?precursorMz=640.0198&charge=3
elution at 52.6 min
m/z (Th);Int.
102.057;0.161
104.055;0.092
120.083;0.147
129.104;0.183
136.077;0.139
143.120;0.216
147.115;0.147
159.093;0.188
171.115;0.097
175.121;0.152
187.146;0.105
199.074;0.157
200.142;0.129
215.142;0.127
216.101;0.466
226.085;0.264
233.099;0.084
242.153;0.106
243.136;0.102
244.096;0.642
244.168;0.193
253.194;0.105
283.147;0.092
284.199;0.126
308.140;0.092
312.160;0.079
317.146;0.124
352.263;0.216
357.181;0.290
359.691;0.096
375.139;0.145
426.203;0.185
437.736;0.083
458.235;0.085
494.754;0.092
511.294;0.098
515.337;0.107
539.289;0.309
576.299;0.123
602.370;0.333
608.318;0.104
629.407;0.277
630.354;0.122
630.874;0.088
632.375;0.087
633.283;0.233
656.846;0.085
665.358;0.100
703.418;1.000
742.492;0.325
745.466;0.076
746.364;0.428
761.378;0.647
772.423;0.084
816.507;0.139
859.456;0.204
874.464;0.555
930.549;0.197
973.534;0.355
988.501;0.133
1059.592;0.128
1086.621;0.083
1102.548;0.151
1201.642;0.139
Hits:
- M(ox)RQNSILENITSVQLR (prob. 99%)
Mods: oxidation on M1
Elemental formula: C79H140N26O27S
Bonds covered: 9 of 15
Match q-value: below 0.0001
Protein match: Large ribosomal subunit protein bL19 (rplS, A0AB35FYD0)
Position in protein: 1-16
Species: Leuconostoc gelidum
Neutral mass: 1917.038 Da
Explained peaks: y6 at 703.418 | b6 at 746.364 | y5 at 602.370 | internal-LEN at 357.181 | b5 at 633.283 | b7 at 859.456 | y8 at 930.549 | immonium E at 102.057 | y1 at 175.121 | b9 at 1102.548 | y7 at 816.507 | b8 at 988.501 | y9 at 1059.592 | b5 2+ at 317.146 | y4 at 515.337 | b10 2+ at 608.318 | b5-H2O 2+ at 308.140 | b8 2+ at 494.754 | immonium M at 104.055

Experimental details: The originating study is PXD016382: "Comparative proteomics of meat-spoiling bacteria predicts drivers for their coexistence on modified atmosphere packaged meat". Experimental condition: material: bacterial cells; medium: meat simulation medium; time: exponential growth phase. The enzyme used for digestion was trypsin. MS2 spectra: HCD, acquired on Q Exactive HF-X.